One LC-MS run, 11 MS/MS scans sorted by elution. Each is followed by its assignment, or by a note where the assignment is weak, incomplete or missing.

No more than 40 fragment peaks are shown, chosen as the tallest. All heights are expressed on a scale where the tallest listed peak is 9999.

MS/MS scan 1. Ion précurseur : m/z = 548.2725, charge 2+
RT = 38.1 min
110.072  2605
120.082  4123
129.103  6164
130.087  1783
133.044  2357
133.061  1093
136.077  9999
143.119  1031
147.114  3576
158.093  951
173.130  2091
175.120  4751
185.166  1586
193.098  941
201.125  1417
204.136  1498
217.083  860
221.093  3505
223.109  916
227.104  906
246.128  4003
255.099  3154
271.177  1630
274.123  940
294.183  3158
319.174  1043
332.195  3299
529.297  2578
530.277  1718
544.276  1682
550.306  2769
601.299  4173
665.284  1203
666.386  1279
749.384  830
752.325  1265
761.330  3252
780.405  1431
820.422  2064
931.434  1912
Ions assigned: 175.12 [y1 +R] | 319.17 [y3 +GS] | 749.38 [y7] | 820.42 [y8 +A] | 274.12 [b2 +C(+57.02)I] | 158.09 [y1-NH3] | 133.04 [a1] | 246.13 [a2]
Proposed sequence: C(+57.02)IATITDGSR at M+2
How sure: weak
Runners-up: none close

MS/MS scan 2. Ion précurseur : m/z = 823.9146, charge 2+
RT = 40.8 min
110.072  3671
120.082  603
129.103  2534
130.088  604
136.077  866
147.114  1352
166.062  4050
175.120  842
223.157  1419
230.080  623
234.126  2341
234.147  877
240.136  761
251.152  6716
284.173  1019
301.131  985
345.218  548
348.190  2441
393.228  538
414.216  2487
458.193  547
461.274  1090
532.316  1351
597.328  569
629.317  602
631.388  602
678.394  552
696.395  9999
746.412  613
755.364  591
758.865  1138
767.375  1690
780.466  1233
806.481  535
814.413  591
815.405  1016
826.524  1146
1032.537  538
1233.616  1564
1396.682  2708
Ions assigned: 147.11 [y1 +K] | 234.15 [y2 +S] | 348.19 [y4 +GG] | 461.27 [y5 +I] | 532.32 [y6 +A] | 631.39 [y7 +V] | 746.41 [y8 +D] | 1032.54 [y11 +SAQ] | 1233.62 [y13 +SN] | 1396.68 [y14 +Y] | 767.38 [y15++ +H] | 251.15 [b2 +IH] | 414.22 [b3 +Y] | 129.10 [y1-H2O] | 130.09 [y1-NH3] | 758.87 [y15-NH3++] | 223.16 [a2] | 815.41 [precursor-NH3++] | 301.13 [int(HY)] | 110.07 [Imm-H] | 136.08 [Imm-Y]
Proposed sequence: IHYSNSAQDVAIGGSK
How sure: very strong
Runners-up: none close
PTMs: none | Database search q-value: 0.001 | Protein match: Dip5p (DIP5, A0A1D8PCR4)

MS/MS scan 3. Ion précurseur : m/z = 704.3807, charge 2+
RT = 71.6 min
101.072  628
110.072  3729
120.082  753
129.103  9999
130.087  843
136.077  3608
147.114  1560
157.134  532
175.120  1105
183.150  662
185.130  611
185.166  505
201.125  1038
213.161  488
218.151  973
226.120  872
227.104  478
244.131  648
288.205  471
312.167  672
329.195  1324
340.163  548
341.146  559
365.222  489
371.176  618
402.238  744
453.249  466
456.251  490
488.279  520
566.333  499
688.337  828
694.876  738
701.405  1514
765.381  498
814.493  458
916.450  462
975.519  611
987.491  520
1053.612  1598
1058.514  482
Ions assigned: 147.11 [y1 +K] | 218.15 [y2 +A] | 701.41 [y6] | 814.49 [y7 +L] | 129.10 [y1-H2O] | 130.09 [y1-NH3] | 201.13 [y2-NH3] | 688.34 [b6-NH3] | 1058.51 [b9-NH3] | 101.07 [a1] | 694.88 [precursor-NH3++] | 371.18 [int(PIC(+57.02))] | 136.08 [Imm-Y]
Proposed sequence: QGYDKLPIC(+57.02)IAK at M+2
How sure: weak
Runners-up: Q(+0.98)GYDKLPIC(+57.02)IAK at M+1 (very weak)
Deamidation and a 13C precursor both add about 1 Da.

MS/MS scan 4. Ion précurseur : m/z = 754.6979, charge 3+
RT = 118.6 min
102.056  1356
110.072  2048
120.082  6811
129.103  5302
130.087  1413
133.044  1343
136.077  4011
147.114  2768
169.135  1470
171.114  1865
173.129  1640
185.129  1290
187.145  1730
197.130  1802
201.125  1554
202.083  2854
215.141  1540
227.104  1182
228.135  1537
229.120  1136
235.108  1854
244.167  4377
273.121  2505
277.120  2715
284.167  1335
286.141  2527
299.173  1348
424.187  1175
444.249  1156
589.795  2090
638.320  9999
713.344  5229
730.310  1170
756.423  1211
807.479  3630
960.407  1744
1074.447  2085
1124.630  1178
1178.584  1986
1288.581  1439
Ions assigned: 147.11 [y1 +K] | 713.34 [y6] | 960.41 [y8 +SC(+57.02)] | 1074.45 [y9 +N] | 1288.58 [y11 +TL] | 171.11 [b2 +LG] | 286.14 [b3 +D] | 129.10 [y1-H2O] | 130.09 [y1-NH3] | 730.31 [b7-NH3] | 299.17 [int(NAL)] | 102.06 [Imm-E] | 110.07 [Imm-H] | 120.08 [Imm-F] | 133.04 [Imm-C(cam)]
Proposed sequence: LGDFENALLTLNSC(+57.02)PMNSHK at M+1
How sure: strong
Runners-up: none close
PTMs: carbamidomethylation on C14 | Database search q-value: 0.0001 | Protein match: Exomer complex subunit (BUD7, Q59N76)

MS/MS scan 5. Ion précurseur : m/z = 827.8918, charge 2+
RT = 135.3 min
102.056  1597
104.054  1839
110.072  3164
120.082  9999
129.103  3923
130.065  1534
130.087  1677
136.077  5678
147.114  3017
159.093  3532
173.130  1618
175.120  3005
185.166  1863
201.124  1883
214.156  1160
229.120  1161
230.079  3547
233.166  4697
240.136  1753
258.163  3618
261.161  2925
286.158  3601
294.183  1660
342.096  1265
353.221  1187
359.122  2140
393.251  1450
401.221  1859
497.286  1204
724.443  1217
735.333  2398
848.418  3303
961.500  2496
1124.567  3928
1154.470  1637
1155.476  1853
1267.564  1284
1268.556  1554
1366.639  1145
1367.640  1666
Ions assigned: 147.11 [y1 +K] | 294.18 [y2 +F] | 393.25 [y3 +V] | 230.08 [b2 +DN] | 359.12 [b3 +E] | 129.10 [y1-H2O] | 130.09 [y1-NH3] | 342.10 [b3-NH3] | 102.06 [Imm-E] | 104.05 [Imm-M] | 120.08 [Imm-F]
Proposed sequence: DNEMNADNLMIVFK at M+1
How sure: moderate
Runners-up: none close

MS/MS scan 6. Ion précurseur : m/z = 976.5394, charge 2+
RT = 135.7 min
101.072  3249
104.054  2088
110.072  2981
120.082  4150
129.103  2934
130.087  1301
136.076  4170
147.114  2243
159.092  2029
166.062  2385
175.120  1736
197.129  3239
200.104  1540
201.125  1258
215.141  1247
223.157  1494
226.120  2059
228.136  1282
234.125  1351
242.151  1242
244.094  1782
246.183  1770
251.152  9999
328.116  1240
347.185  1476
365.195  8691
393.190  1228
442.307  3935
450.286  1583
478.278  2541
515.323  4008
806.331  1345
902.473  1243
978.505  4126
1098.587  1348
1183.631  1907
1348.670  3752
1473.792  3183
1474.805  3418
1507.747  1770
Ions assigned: 147.11 [y1 +K] | 246.18 [y2 +V] | 442.31 [y4 +PV] | 1473.79 [y13] | 251.15 [b2 +LH] | 365.20 [b3 +N] | 478.28 [b4 +I] | 129.10 [y1-H2O] | 130.09 [y1-NH3] | 347.19 [b3-H2O] | 223.16 [a2] | 450.29 [a4] | 197.13 [int(PV)] | 201.13 [int(LS)] | 228.14 [int(NI)] | 328.12 [int(PDD)] | 110.07 [Imm-H] | 136.08 [Imm-Y] | 1474.81 [y13 isotope]
Proposed sequence: LHNIPDDYLSDILPVVK at M+1
How sure: strong
Runners-up: none close
PTMs: none | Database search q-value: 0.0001 | Protein match: Adenosine 5'-monophosphoramidase HNT1 (HNT1, Q59WG0)

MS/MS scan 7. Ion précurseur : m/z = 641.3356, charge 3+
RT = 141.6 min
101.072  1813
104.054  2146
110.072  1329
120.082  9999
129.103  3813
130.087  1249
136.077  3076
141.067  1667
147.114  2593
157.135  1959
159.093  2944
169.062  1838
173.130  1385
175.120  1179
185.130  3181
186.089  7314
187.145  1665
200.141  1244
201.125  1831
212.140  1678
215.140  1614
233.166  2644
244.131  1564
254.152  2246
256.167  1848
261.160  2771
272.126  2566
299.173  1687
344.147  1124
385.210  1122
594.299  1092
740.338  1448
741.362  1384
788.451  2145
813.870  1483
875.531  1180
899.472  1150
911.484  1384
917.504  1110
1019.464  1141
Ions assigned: 147.11 [y1 +K] | 875.53 [y9] | 344.15 [b3 +IDD] | 129.10 [y1-H2O] | 130.09 [y1-NH3] | 201.13 [a2] | 101.07 [Imm-Q] | 104.05 [Imm-M]
Proposed sequence: IDDMLAQMQGLSITSLGK at M+1
How sure: weak
Runners-up: none close

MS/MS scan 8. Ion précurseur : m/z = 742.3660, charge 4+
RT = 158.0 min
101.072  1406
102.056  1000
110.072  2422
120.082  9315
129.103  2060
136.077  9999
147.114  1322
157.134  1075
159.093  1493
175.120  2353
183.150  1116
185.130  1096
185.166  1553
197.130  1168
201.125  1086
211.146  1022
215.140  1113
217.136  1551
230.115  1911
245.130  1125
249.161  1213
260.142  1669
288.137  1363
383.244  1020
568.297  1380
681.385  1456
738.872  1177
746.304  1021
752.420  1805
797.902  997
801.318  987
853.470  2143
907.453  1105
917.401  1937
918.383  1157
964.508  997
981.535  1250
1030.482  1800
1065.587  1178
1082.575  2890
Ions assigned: 147.11 [y1 +K] | 383.24 [y3 +HV] | 1065.59 [y9] | 907.45 [y16++] | 129.10 [y1-H2O] | 738.87 [y13-H2O++] | 746.30 [b6-H2O] | 102.06 [a1] | 157.13 [int(IA-CO)] | 185.13 [int(IA)] | 230.12 [int(TQ)] | 101.07 [Imm-Q] | 110.07 [Imm-H] | 120.08 [Imm-F] | 136.08 [Imm-Y]
Proposed sequence: EEYLNDYIIAFTQN(+0.98)GEFVDHALHVK
How sure: weak
Runners-up: EEYLNDYIIAFTQNGEFVDHALHVK at M+1 (very weak)
Deamidation and a 13C precursor both add about 1 Da.

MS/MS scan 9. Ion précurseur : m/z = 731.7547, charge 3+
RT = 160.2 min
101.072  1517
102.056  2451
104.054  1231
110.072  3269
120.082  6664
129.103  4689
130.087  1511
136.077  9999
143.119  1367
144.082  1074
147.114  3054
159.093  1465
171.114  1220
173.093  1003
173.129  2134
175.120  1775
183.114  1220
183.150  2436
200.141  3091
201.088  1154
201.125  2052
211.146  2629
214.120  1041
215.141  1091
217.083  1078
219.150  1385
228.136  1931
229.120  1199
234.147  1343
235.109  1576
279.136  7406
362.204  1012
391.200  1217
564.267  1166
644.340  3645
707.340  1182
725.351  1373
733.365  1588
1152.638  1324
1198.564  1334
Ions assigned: 147.11 [y1 +K] | 234.15 [y2 +S] | 362.20 [y3 +Q] | 644.34 [y6 +PGQ] | 201.09 [b2 +EA] | 129.10 [y1-H2O] | 130.09 [y1-NH3] | 102.06 [a1] | 173.09 [a2] | 101.07 [Imm-Q] | 136.08 [Imm-Y]
Proposed sequence: EAPLIVPLPLYAALSPGQQSK at M+1
How sure: weak
Runners-up: none close

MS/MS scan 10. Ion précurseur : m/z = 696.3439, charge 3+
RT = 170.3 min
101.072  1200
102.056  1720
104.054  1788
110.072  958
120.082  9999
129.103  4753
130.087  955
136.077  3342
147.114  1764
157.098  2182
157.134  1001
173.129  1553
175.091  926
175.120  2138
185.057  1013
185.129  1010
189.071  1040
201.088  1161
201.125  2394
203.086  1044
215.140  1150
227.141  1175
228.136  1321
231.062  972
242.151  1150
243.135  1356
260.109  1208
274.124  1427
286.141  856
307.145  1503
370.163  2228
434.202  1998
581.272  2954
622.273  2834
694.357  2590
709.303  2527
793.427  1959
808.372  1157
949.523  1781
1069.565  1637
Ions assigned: 147.11 [y1 +K] | 307.15 [y2 +C(+57.02)] | 622.27 [y5 +PSM] | 709.30 [y6 +S] | 808.37 [y7 +V] | 203.09 [b2 +MA] | 274.12 [b3 +A] | 129.10 [y1-H2O] | 130.09 [y1-NH3] | 175.09 [a2] | 102.06 [Imm-E] | 104.05 [Imm-M] | 120.08 [Imm-F]
Proposed sequence: MAALELLSTFAEVSPSMC(+57.02)K at M+2
How sure: strong
Runners-up: none close
PTMs: carbamidomethylation on C18 | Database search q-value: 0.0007 | Protein match: TOG domain-containing protein (CAALFM_C108110WA, A0A1D8PEA9)

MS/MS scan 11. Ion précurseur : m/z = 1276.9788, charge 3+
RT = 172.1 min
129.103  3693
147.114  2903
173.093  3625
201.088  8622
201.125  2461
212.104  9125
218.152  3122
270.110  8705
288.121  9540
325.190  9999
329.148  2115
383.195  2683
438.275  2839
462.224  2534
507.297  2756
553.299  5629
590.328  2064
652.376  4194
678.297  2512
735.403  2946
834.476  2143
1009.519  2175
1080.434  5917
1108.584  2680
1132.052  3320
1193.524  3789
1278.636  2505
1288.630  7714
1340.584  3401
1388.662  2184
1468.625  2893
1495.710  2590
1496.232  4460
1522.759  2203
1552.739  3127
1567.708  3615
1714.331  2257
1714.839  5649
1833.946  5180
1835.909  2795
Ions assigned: 147.11 [y1 +K] | 218.15 [y2 +A] | 462.22 [y4 +ED] | 678.30 [y6 +SE] | 1080.43 [y9 +NC(+57.02)Q] | 1193.52 [y10 +I] | 1340.58 [y11 +F] | 1468.63 [y12 +Q] | 1567.71 [y13 +V] | 1132.05 [y19++] | 1288.63 [y22++ +PTD] | 1388.66 [y24++ +TV] | 1495.71 [y26++ +DV] | 1714.33 [y30++] | 201.09 [b2 +AE] | 288.12 [b3 +S] | 129.10 [y1-H2O] | 201.13 [y2-NH3] | 270.11 [b3-H2O] | 383.20 [b4-H2O] | 173.09 [a2] | 212.10 [int(PN)] | 325.19 [int(LPN)] | 438.28 [int(LPNL)] | 553.30 [int(PNLID)] | 1714.84 [y30++ isotope]
Proposed sequence: AESLPNLIDVTVPTDPLKEEVVQFINC(+57.02)QSEEDAK at M+1
How sure: moderate
Runners-up: AESLPN(+0.98)LIDVTVPTDPLKEEVVQFINC(+57.02)QSEEDAK (very weak)
Deamidation and a 13C precursor both add about 1 Da.
Protein match: serine--tRNA ligase (CAALFM_C600390WA, Q59RK3)

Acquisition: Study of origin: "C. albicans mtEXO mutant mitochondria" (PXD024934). Species: Candida albicans. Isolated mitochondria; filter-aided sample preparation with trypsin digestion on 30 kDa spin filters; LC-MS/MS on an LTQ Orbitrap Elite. Experimental condition: material: isolated mitochondria; extract: FASP trypsin digest. Protease used: trypsin. The instrument in this experiment was LTQ Orbitrap Elite; ions were fragmented by HCD.